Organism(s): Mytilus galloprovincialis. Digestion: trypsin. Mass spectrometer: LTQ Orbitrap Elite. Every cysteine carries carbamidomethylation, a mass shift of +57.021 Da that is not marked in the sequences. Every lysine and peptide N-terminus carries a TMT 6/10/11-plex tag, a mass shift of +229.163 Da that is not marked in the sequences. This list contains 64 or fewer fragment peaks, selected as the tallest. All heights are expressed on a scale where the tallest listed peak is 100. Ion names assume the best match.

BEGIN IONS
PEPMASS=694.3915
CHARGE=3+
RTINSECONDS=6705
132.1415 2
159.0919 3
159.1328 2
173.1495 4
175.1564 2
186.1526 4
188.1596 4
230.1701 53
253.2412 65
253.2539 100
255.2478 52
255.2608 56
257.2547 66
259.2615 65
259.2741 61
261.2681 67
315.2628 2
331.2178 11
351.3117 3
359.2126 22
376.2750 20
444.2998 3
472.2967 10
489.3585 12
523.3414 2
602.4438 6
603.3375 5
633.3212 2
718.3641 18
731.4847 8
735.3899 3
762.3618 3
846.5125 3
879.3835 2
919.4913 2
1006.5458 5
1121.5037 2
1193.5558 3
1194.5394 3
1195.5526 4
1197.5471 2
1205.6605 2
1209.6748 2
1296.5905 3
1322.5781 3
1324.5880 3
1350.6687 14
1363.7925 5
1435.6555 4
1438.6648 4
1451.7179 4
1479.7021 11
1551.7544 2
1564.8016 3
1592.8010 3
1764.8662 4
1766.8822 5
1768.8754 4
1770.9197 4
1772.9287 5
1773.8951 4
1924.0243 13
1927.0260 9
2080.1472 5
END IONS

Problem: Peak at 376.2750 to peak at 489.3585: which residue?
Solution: The gap comes to 113.0835. The residue that fits is leucine or isoleucine (L/I), residue mass 113.0841.

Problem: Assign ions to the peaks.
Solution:
y1 +K: 376.2750
y2 +I: 489.3585
y3 +I: 602.4438
y4 +E: 731.4847
y5 +D: 846.5125
y6 +C: 1006.5458
y7 +K: 1363.7925
b1 +E: 359.2126
b2 +I: 472.2967
b3 +M: 603.3375
b4 +D: 718.3641
b7 +KCD: 1350.6687
b9 +EI: 1592.8010
a1: 331.2178
a2: 444.2998
a9: 1564.8016
cleaved tag: 230.1701

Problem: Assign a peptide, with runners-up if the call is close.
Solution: {"EIMDKCDEIIK": "99%"}

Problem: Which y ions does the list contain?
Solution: y1, y2, y3, y4, y5, y6 and y7.

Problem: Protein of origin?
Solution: HSP70 (HSP70, Q5I2A7), residues 570 to 580 (not unique: other genes encoding it, 2).